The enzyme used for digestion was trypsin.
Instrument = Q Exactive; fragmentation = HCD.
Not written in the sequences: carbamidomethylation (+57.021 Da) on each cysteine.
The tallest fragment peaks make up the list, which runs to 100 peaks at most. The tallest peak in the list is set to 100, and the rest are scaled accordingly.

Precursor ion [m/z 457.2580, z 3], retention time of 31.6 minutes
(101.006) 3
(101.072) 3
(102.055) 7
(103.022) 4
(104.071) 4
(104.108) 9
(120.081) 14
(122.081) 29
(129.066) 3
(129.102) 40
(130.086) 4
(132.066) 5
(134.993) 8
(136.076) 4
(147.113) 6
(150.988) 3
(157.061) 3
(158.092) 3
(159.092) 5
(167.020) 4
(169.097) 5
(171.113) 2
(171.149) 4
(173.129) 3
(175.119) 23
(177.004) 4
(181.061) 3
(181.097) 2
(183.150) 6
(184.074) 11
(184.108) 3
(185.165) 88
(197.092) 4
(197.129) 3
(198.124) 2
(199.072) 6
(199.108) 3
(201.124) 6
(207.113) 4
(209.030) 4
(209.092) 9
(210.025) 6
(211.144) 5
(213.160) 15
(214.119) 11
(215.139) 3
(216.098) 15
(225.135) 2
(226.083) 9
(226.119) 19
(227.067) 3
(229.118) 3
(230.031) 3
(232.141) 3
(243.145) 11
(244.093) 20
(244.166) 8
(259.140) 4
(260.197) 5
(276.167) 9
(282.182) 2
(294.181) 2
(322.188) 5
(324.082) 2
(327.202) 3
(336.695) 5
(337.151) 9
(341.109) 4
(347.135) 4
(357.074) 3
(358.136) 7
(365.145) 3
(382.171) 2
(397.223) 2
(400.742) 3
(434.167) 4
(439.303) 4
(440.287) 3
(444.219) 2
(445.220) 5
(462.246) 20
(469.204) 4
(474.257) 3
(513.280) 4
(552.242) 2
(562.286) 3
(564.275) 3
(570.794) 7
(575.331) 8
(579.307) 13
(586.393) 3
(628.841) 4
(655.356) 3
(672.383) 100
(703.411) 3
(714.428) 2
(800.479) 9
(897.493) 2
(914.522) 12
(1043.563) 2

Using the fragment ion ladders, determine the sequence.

Since the precursor at m/z 457.2580 has charge 3+, its neutral mass is 1368.752 Da.

For the y series, read from the C-terminus and start from water plus a proton (19.018):
y1 175.119: +156.101 = R
y2 276.167: +101.048 = T
y3 462.246: +186.079 = W
y4 575.331: +113.085 = L/I
y5 672.383: +97.052 = P
y6 800.479: +128.096 = K
y7 914.522: +114.043 = N
y8 1043.563: +129.041 = E
Last y -> MH+ (whole peptide): 326.20 = residues not identified by this step

b ladder as read from the N-terminus, with a proton (1.007) as the base:
b2 213.160: +212.153 = a gap, perhaps L/I + V
b3 327.202: +114.042 = N

Combined: <212.153>NENKPLWTR. These steps give only the mass of each gap. Mass does not tell L from I, so L stands for either.

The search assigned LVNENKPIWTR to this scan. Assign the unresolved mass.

212.153 = LV (calculated 212.152)
The peptide's calculated mass is 1368.751 Da.

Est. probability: 99%
Peak labels: 102.06 is E immonium, 158.09 is y1-NH3, 159.09 is W immonium, 175.12 is y1, 183.15 is internal PI-CO, 185.17 is a2, 211.14 is internal PI, 213.16 is b2, 214.12 is internal VN, 216.10 is internal NE-CO, 226.08 is internal NE-H2O, 243.15 is internal NK, 244.09 is internal NE, 259.14 is y2-NH3, 276.17 is y2, 327.20 is b3, 336.70 is y5++, 358.14 is internal NEN, 397.22 is internal PIW, 400.74 is y6++, 445.22 is y3-NH3, 462.25 is y3, 513.28 is y8-H2O++, 570.79 is y9-NH3++, 575.33 is y4, 579.31 is y9++, 628.84 is y10++, 655.36 is y5-NH3, 672.38 is y5, 800.48 is y6, 897.49 is y7-NH3, 914.52 is y7, 1043.56 is y8